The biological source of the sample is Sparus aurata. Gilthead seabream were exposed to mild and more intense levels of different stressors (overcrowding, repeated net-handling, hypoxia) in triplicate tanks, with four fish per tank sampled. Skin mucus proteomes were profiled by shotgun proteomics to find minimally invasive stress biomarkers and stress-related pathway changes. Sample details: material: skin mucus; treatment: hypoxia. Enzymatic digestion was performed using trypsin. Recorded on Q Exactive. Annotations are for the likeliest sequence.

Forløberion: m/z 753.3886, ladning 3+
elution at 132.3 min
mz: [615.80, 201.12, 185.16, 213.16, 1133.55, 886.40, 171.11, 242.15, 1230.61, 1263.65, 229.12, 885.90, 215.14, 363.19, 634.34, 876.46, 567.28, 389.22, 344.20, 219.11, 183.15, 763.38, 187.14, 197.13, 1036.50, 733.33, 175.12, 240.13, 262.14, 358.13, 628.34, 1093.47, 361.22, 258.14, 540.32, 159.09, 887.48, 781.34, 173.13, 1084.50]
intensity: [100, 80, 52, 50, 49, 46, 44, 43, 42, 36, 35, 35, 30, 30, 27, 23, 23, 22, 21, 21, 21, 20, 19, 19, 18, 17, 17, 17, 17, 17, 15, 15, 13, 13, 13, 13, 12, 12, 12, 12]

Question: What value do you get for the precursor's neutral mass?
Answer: Computed: 2257.144 Da. Method: (m/z − 1.00728) × 3.

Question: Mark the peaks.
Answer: 615.80: y11++, 185.16: a2, 213.16: b2, 1133.55: y10, 171.11: GI internal, 242.15: LQ internal, 1230.61: y11, 215.14: LT internal, 363.19: y3, 634.34: y6, 876.46: y8, 567.28: y10++, 344.20: b3, 763.38: y7, 187.14: LT-CO internal, 197.13: LT-H2O internal, 1036.50: y9, 262.14: y2, 358.13: QND internal, 258.14: y5-H2O++, 540.32: b5-H2O

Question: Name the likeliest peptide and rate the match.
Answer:
  VLMLTLQNDPPC[+57.0215]LETGITDK (confident)

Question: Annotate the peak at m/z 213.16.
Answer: The peak at m/z 213.16 is b2: the first 2 residues (VL), charge 1+.

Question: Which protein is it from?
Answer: non-specific serine/threonine protein kinase (oxsr1, A0A671YA20), residues 247 to 266.